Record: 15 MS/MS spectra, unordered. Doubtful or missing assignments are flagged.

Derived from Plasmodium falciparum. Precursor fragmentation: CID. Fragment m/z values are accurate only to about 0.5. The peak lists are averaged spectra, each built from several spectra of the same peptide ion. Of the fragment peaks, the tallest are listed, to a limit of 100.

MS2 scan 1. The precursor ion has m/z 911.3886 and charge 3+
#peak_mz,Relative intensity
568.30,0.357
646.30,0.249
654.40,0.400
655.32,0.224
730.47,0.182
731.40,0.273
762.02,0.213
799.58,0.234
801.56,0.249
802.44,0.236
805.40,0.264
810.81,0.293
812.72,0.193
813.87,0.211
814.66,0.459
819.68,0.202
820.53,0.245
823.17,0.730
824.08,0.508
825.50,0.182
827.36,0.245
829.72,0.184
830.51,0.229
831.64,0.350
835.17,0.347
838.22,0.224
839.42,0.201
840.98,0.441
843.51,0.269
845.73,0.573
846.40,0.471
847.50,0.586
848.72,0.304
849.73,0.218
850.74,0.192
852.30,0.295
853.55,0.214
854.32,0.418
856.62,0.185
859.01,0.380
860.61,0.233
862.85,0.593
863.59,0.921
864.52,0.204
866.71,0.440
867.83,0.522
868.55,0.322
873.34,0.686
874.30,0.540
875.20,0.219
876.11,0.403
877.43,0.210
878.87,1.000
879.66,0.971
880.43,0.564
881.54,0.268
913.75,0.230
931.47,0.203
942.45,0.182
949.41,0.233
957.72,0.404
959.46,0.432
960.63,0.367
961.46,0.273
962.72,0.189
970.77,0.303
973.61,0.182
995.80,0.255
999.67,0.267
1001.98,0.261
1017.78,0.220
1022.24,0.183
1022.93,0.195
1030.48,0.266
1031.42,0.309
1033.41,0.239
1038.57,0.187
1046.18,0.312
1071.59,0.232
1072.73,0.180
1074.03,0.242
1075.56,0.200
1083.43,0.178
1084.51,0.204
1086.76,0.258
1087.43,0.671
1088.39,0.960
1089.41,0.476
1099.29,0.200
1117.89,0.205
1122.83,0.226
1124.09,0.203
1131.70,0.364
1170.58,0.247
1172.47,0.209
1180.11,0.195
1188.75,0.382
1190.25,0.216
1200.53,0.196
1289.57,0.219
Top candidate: ATWLSLFSS[+79.9663]EESNLGANNYDDYR [35%]; alternatively ATWLSLFS[+79.9663]SEESNLGANNYDDYR [25%]; alternatively ATWLSLFSSEES[+79.9663]NLGANNYDDYR [20%]; alternatively ATWLS[+79.9663]LFSSEESNLGANNYDDYR [10%]
Peak annotations, assuming the first: 568.30 y4, 731.40 y5, 959.46 y7, 1030.48 y8, 1087.43 y9, 1200.53 y10, 830.51 y14^2, 957.72 y16^2, 878.87 prec-H3PO4^3

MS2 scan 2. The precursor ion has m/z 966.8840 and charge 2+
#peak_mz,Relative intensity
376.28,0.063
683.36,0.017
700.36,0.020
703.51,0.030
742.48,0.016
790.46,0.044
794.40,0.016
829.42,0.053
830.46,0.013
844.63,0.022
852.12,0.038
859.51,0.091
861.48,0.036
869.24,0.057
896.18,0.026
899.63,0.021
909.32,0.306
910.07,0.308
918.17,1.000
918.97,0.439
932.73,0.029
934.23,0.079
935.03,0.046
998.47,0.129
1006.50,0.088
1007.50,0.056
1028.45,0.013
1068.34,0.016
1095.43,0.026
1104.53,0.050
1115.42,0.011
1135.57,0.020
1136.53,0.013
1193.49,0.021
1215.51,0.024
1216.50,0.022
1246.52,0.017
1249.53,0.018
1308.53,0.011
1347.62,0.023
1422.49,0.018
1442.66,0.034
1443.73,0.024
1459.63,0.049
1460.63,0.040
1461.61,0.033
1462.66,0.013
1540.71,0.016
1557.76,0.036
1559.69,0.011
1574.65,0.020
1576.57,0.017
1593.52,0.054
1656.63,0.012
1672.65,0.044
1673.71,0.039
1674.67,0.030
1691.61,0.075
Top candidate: LNDENNEFS[+79.9663]SNNVDNK [85%]; alternatively LNDENNEFSS[+79.9663]NNVDNK [15%]
Mods: phosphorylation on S9
Peak annotations, assuming the first: 376.28 y3, 703.51 y6, 790.46 y7, 1104.53 y9, 1347.62 y11, 910.07 y15^2, 700.36 b6, 829.42 b7, 1557.76 b13, 1672.65 b14, 859.51 y8-H3PO4, 1006.50 y9-H3PO4, 1135.57 y10-H3PO4, 1215.51 y10-H2O, 1249.53 y11-H3PO4, 861.48 y15-H3PO4^2, 683.36 b6-NH3, 1246.52 b11-H3PO4, 1459.63 b13-H3PO4, 1574.65 b14-H3PO4, 918.17 prec-H3PO4^2, 830.46 b7 iso1, 1007.50 y9-H3PO4 iso1, 1136.53 y10-H3PO4 iso1, 1460.63 b13-H3PO4 iso1, 1673.71 b14 iso1

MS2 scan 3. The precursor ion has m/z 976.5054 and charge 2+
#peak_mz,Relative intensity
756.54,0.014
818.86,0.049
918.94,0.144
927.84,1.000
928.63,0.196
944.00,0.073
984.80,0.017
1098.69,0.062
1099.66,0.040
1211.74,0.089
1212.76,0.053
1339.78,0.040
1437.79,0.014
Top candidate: S[+79.9663]MNSLKLNEINILLNR [50%]; alternatively SMNS[+79.9663]LKLNEINILLNR [40%]
From protein: Phosphatidylinositol 4-phosphate 5-kinase (PIP5K, Q8I239)
Protein's organism: Plasmodium falciparum
Peak annotations, assuming the first: 1098.69 y9, 1211.74 y10, 1437.79 b12, 756.54 b7-H3PO4, 927.84 prec-H3PO4^2, 1099.66 y9 iso1, 1212.76 y10 iso1

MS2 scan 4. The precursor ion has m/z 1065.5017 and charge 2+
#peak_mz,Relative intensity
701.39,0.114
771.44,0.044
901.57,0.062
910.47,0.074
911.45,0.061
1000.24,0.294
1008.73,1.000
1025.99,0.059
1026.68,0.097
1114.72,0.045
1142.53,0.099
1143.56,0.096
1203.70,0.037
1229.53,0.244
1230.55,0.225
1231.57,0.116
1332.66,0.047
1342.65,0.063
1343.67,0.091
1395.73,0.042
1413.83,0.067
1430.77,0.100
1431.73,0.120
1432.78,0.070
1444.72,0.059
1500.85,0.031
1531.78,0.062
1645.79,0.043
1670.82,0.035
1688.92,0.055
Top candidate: IPSTSNSTLSSQQVSTS[+79.9663]PTK [60%]; alternatively IPSTSNSTLSSQQVS[+79.9663]TSPTK [10%]; alternatively IPSTSNSTLSSQQVST[+79.9663]SPTK [10%]; alternatively IPSTSNSTLSSQQVSTSPT[+79.9663]K [10%]
Peak annotations, assuming the first: 1142.53 y10, 1229.53 y11, 1342.65 y12, 1008.73 y19^2, 901.57 b9, 1203.70 b12, 1430.77 b14, 701.39 y7-H3PO4, 910.47 y8-NH3, 1432.78 y14-H3PO4, 1000.24 y19-H2O^2, 771.44 b8-NH3, 1413.83 b14-NH3, 1500.85 b15-NH3, 1230.55 y11 iso1

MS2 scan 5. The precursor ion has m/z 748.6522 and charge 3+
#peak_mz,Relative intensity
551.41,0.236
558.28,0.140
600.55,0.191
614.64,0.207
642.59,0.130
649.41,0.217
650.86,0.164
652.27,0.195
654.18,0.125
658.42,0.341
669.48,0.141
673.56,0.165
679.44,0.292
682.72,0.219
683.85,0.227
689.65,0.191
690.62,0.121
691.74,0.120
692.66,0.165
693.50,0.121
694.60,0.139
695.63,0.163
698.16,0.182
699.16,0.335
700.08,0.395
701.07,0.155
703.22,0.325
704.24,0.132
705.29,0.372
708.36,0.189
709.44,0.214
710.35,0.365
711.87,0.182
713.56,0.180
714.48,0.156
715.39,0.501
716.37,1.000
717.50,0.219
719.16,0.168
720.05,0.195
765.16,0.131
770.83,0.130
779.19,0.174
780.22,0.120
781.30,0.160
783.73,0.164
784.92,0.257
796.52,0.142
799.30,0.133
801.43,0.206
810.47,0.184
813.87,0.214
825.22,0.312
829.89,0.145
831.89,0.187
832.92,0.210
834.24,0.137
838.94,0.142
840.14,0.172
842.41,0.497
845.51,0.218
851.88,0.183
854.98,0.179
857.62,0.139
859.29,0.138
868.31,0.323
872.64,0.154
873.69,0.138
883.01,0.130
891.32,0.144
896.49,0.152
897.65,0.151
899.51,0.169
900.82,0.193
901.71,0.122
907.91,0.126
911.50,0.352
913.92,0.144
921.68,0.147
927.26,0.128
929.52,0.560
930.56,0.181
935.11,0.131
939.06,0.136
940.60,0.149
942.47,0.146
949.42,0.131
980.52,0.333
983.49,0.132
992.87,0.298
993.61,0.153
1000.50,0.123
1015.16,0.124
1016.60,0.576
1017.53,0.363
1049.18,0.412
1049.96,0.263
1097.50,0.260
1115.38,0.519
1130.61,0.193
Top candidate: YYS[+79.9663]EEFSEISSYQQYLK [75%]; alternatively YYSEEFS[+79.9663]EISSYQQYLK [10%]; alternatively YY[+79.9663]SEEFSEISSYQQYLK [10%]
Peak annotations, assuming the first: 551.41 y4, 679.44 y5, 842.41 y6, 929.52 y7, 1016.60 y8, 673.56 y11^2, 1115.38 b8, 558.28 b8^2, 658.42 b10^2, 911.50 b14^2, 716.37 prec-H3PO4^3, 930.56 y7 iso1, 1017.53 y8 iso1

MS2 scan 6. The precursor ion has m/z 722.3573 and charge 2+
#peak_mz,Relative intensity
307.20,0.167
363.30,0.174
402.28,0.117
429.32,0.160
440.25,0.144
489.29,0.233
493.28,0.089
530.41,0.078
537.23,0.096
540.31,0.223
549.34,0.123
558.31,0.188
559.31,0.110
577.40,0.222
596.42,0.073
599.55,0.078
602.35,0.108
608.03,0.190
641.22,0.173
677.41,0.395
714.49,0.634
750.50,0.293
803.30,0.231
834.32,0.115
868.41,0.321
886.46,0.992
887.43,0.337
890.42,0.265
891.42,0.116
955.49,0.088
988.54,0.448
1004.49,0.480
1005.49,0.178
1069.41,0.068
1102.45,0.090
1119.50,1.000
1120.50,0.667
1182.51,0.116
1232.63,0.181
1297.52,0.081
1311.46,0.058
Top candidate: NPIDNSNISNLDK [99%]
Mods: none
Peak annotations: 489.29 y4, 803.30 y7, 402.28 y7^2, 890.42 y8, 1004.49 y9, 1119.50 y10, 1232.63 y11, 440.25 b4, 641.22 b6, 868.41 b8, 955.49 b9, 1069.41 b10, 1182.51 b11, 1297.52 b12, 558.31 y5-H2O, 1102.45 y10-NH3, 608.03 y11-H2O^2, 1311.46 y12-H2O, 307.20 b3-H2O, 537.23 b5-NH3, 891.42 y8 iso1, 1005.49 y9 iso1, 1120.50 y10 iso1

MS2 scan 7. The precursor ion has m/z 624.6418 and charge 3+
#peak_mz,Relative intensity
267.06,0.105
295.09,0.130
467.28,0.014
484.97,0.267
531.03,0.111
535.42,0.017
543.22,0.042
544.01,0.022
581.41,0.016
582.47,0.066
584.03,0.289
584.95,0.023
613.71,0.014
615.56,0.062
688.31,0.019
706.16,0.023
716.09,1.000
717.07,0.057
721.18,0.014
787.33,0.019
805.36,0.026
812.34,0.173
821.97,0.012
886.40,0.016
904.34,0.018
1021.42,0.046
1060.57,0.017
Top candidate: M[+15.9949]FFTYVVRPGEAPEGR [90%]
Mods: oxidation on M1
Peak annotations: 812.34 y8, 484.97 y9^2, 584.03 y11^2, 716.09 y13^2, 295.09 b2, 543.22 b4, 706.16 b5, 805.36 b6, 1060.57 b8, 531.03 b8^2, 267.06 a2

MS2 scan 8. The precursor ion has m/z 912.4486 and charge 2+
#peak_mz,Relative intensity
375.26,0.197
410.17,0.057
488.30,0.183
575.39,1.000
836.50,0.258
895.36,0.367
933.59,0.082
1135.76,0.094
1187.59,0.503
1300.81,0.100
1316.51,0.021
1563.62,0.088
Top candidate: S[+79.9663]LENLSNIANLSLNNK [90%]
Mods: phosphorylation on S1
Peak annotations: 375.26 y3, 488.30 y4, 575.39 y5, 1187.59 y11, 1300.81 y12, 410.17 b3, 1563.62 b14, 933.59 b8-H2O

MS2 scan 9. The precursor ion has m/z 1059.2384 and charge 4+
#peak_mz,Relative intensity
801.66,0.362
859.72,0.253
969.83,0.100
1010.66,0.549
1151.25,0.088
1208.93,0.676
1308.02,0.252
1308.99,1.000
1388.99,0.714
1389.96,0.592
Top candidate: SKSS[+79.9663]NKDDEMQQC[+57.0215]VTEQNENYILDEDKNINVPIKK [15%]; alternatively SKS[+79.9663]SNKDDEMQQC[+57.0215]VTEQNENYILDEDKNINVPIKK [15%]; alternatively S[+79.9663]KSSNKDDEMQQC[+57.0215]VTEQNENYILDEDKNINVPIKK [15%]; alternatively SKSSNKDDEMQQC[+57.0215]VT[+79.9663]EQNENYILDEDKNINVPIKK [5%]
Peak annotations, assuming the first: 1208.93 y20^2, 1308.99 y22^2, 1388.99 y23^2, 859.72 b14^2, 1151.25 b19-H2O^2

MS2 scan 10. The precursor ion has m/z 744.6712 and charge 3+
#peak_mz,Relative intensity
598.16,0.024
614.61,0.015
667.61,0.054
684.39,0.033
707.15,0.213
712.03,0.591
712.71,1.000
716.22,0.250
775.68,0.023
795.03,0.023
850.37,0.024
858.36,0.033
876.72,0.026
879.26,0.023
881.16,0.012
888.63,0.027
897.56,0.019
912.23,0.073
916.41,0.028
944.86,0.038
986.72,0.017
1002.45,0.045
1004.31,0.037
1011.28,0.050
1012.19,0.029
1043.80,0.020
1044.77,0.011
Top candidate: IDDDKMT[+79.9663]DLTEEQKETLK [45%]; alternatively IDDDKMTDLT[+79.9663]EEQKETLK [30%]; alternatively IDDDKMTDLTEEQKET[+79.9663]LK [15%]
Peak annotations, assuming the first: 667.61 y11^2, 944.86 y15^2, 1002.45 y16^2, 707.15 y17^3, 916.41 b8-H3PO4, 712.03 prec-H3PO4^3

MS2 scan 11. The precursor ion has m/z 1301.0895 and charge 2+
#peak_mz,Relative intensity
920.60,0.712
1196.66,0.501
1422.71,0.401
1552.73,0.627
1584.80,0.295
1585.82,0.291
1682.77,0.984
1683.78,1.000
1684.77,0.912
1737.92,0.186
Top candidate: KIES[+79.9663]YYSTQIEEMPLEVADYL [35%]; alternatively KIESYYS[+79.9663]TQIEEMPLEVADYL [15%]; alternatively KIESYYST[+79.9663]QIEEMPLEVADYL [5%]
Peak annotations, assuming the first: 1737.92 y15, 1422.71 b11, 1682.77 b13, 1584.80 b13-H3PO4, 1585.82 b13-H3PO4 iso1, 1683.78 b13 iso1

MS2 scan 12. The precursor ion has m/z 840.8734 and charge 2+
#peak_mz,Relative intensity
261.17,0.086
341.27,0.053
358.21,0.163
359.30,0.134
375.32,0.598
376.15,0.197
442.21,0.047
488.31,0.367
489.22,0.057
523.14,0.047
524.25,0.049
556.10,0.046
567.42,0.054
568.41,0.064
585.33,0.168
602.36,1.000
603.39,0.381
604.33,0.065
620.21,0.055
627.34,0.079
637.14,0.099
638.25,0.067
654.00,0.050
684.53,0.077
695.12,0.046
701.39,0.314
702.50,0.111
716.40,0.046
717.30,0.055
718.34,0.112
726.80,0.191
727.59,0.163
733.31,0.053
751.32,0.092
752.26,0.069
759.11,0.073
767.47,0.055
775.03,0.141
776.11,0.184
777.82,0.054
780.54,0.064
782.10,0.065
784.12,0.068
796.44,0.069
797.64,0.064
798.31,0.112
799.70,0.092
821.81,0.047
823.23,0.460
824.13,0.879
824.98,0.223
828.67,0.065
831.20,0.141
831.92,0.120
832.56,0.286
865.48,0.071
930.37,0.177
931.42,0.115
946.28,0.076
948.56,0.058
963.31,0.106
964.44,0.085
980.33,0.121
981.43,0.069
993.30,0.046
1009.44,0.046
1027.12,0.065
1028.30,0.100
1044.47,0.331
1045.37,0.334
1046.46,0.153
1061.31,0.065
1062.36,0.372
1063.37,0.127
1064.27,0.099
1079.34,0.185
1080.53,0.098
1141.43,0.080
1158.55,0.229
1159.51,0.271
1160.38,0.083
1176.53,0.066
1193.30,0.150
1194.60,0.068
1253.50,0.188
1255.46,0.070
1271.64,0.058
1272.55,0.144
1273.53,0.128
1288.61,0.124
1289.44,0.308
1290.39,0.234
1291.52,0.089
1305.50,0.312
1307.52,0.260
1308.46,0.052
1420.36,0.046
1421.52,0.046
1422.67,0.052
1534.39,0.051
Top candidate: NNM[+15.9949]FNNNDVNINNK [99%]
Mods: oxidation on M3
Peak annotations: 261.17 y2, 375.32 y3, 488.31 y4, 602.36 y5, 701.39 y6, 930.37 y8, 1044.47 y9, 1158.55 y10, 1305.50 y11, 726.80 y12^2, 376.15 b3, 523.14 b4, 637.14 b5, 751.32 b6, 980.33 b8, 1079.34 b9, 585.33 y5-NH3, 775.03 y13-H2O^2, 620.21 b5-NH3, 733.31 b6-H2O, 963.31 b8-NH3, 1062.36 b9-NH3, 1176.53 b10-NH3, 358.21 y3-NH3 or b3-H2O, 1288.61 y11-NH3 or b11-H2O, 831.92 prec-H2O^2, 489.22 y4 iso1, 603.39 y5 iso1, 702.50 y6 iso1, 931.42 y8 iso1, 981.43 b8 iso1, 1063.37 b9-NH3 iso1, 1080.53 b9 iso1

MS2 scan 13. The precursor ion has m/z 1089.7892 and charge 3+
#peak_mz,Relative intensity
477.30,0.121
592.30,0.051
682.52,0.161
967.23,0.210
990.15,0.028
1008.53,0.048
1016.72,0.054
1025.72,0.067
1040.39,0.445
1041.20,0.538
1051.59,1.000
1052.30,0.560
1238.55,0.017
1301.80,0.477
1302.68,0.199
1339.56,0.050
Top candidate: GKNAQS[+79.9663]PNNDNDQNEVVGANEREDDSTNR [90%]
Mods: phosphorylation on S6
Peak annotations: 477.30 y4, 592.30 y5, 682.52 y12^2, 967.23 y17^2, 1301.80 y23^2, 990.15 y26^3, 1008.53 b10-H3PO4

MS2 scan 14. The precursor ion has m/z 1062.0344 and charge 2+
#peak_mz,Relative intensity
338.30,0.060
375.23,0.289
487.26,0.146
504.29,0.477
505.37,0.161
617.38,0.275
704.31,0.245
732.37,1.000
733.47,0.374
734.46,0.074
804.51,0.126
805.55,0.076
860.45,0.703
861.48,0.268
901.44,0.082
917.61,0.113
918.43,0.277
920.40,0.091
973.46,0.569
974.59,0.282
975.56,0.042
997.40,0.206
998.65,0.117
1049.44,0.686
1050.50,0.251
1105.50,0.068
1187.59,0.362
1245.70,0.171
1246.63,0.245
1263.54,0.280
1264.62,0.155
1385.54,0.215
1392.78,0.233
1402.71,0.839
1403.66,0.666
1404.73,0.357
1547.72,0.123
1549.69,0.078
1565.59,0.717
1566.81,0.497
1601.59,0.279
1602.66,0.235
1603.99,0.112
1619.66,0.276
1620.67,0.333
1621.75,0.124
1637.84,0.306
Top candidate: ISNTAAYTNITLQDIENNK [99%]
Mods: none
From protein: Reticulocyte-binding protein homolog 2a (RH2a, Q8IDX6)
Protein's organism: Plasmodium falciparum
Peak annotations: 375.23 y3, 504.29 y4, 617.38 y5, 732.37 y6, 860.45 y7, 973.46 y8, 1187.59 y10, 1402.71 y12, 1565.59 y13, 487.26 b5, 1049.44 b10, 1263.54 b12, 1619.66 b15, 1385.54 y12-NH3, 1547.72 y13-H2O, 704.31 b7-NH3, 804.51 b8-H2O, 918.43 b9-H2O, 1245.70 b12-H2O, 1246.63 b12-NH3, 505.37 y4 iso1, 733.47 y6 iso1, 805.55 b8-H2O iso1, 861.48 y7 iso1, 974.59 y8 iso1, 1050.50 b10 iso1, 1264.62 b12 iso1, 1403.66 y12 iso1, 1620.67 b15 iso1

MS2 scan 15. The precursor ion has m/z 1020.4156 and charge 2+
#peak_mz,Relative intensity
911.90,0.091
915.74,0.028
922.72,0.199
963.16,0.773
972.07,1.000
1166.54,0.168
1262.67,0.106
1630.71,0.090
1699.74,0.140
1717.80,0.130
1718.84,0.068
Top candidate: NKS[+79.9663]EDGYIC[+57.0215]NVFPEC[+57.0215]K [85%]
Mods: phosphorylation on S3, carbamidomethylation on C9 and carbamidomethylation on C15
Peak annotations: 1166.54 y9, 1630.71 y13, 963.16 y15^2, 1699.74 y14-H3PO4, 1262.67 b11-H3PO4